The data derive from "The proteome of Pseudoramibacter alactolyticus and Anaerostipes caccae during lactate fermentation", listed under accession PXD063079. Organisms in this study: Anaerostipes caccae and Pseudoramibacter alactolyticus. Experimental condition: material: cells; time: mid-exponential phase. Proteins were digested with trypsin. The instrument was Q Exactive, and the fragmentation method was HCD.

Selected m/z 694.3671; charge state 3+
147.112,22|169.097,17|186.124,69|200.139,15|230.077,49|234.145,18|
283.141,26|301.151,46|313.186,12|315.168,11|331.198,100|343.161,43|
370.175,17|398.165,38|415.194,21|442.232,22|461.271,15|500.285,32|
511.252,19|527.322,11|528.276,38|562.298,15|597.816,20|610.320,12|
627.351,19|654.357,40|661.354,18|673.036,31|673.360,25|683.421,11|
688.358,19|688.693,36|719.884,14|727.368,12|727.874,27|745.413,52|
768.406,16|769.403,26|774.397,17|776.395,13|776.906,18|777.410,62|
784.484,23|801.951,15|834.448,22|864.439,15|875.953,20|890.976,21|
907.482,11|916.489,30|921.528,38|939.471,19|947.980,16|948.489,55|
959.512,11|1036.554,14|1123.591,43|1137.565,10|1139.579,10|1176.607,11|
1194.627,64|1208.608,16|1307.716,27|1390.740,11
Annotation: 147.112 is y1 +K, 234.145 is y2 +S, 331.198 is y3 +P, 527.322 is y5 +PV, 683.421 is y6 +R, 921.528 is y8 +HT, 461.271 is y8++, 1036.554 is y9 +D, 1123.591 is y10 +S, 562.298 is y10++, 1194.627 is y11 +A, 597.816 is y11++, 1307.716 is y12 +I, 654.357 is y12++, 727.874 is y13++ +M(+15.99), 777.410 is y14++ +V, 890.976 is y16++ +NI, 948.489 is y17++ +D, 186.124 is b2 +GK, 301.151 is b3 +D, 415.194 is b4 +N, 528.276 is b5 +I, 627.351 is b6 +V, 875.953 is b16++, 313.186 is y3-H2O, 1176.607 is y11-H2O, 1390.740 is y13-CH4SO, 745.413 is y14-CH4SO++, 768.406 is y14-H2O++, 916.489 is y17-CH4SO++, 169.097 is b2-NH3, 283.141 is b3-H2O, 398.165 is b4-NH3, 511.252 is b5-NH3, 610.320 is b6-NH3, 500.285 is a5, 673.036 is precursor-CH4SO+++, 688.358 is precursor-H2O+++, 688.693 is precursor-NH3+++, 230.077 is DN internal, 343.161 is DNI internal, 442.232 is DNIV internal
What it could be: {"GKDNIVM(+15.99)IASDHTRPVPSK": 0.99}
Chemical formula: C88H149N27O29S; Share of listed intensity explained: 78%; Cleavages seen: 15 of 18; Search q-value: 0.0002; From protein: Uncharacterized protein (ANACAC_01344, B0MCQ2); Position in protein: 62-80; Order not fixed by the main ion series: G1-K2, H12-T13, P15-V16